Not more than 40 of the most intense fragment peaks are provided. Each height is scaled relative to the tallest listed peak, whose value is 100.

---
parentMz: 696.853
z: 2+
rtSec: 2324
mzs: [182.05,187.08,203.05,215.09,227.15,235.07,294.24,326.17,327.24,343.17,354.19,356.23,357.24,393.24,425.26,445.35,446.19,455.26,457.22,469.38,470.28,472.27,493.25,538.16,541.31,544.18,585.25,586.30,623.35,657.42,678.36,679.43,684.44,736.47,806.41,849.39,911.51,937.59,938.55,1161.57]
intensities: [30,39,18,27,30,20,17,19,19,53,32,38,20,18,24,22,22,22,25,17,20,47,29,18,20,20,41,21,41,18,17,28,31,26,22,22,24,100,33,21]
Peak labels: 182.05 (y(1)+); 354.19 (y(3)+); 215.09 (b(2)+); 343.17 (b(3)+); 472.27 (b(4)+); 585.25 (b(5)+); 684.44 (b(6)+); 911.51 (b(8)+); 235.07 (y(2)-H2O+); 1161.57 (y(10)-NH3+); 326.17 (b(3)-NH3+); 455.26 (b(4)-NH3+); 187.08 (a(2)+)
Possible sequences:
#1 DVQELVNLQTAY (firm)
Calculated monoisotopic mass: 1391.6933 Da | Measured neutral mass: 1391.691 Da | Cleavage: one end was not made by the enzyme | Stretches of unproven order: D1-V2, N7-L8, T10-A11

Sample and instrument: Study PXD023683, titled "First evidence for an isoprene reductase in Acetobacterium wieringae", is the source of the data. Sample details: organism: enrichment culture (Acetobacterium wieringae and Comamonas sp.); material: cells; medium: H2/bicarbonate minimal medium; treatment: no isoprene; time: 10 days. Digested with trypsin. Peptides were fragmented with HCD and the spectra were recorded on Orbitrap Fusion Lumos. Fragments were measured at unit resolution, so match them within 0.5 m/z.